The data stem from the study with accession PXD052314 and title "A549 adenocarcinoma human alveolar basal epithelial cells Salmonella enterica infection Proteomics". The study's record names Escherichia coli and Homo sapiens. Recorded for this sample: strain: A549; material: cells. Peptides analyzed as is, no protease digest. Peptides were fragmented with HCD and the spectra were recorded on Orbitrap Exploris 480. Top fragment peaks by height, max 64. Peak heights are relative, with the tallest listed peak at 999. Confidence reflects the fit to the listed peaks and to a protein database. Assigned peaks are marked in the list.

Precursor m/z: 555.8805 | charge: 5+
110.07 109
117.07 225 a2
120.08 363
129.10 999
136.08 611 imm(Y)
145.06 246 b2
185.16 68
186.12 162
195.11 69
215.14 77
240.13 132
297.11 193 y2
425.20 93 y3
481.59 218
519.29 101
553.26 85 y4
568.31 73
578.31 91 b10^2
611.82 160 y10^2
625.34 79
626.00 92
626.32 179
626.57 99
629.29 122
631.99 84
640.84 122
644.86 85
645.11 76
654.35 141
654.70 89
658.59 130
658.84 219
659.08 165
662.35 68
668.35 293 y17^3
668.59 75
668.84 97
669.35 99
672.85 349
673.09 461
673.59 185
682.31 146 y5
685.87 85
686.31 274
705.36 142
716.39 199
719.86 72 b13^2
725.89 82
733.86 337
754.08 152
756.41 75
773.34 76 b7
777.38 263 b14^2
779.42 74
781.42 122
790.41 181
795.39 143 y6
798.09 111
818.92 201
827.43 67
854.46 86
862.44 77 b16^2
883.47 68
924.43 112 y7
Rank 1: SGEVREDLRLPEGDLGKEIEQKYD [99%]
Elemental formula: C118H191N33O44
Calculated monoisotopic mass: 2774.3723 Da
Error: -2.2 ppm
Intensity explained: 27%
Protein: Eukaryotic translation initiation factor 5A-1 (EIF5A, P63241)
Position in protein: 105-128
Precursor neutral mass: 2774.366 Da
Residues whose order the peaks leave open: S1-G2, E3-D7, L8-L10, P11-G13, L15-G16, Y23-D24